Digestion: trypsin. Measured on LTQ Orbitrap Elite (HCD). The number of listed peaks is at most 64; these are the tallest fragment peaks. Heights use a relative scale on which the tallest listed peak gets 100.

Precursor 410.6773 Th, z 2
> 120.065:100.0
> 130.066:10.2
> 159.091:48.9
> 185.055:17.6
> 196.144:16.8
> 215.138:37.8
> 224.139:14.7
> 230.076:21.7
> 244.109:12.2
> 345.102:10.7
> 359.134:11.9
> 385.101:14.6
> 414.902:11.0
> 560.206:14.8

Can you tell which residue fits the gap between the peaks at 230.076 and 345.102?
Gap of 115.026 observed, consistent with residue mass 115.027 for aspartate (D).

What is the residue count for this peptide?
Length: 7 residues.

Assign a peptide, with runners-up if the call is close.
- DNDGWLT [0.85]

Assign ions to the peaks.
y1+ 120.065 | b2+ 230.076 | b3+ 345.102 | y2-H2O+ 215.138 | b4-NH3+ 385.101 | internal-GW 244.109 | internal-DGW 359.134 | immonium W 159.091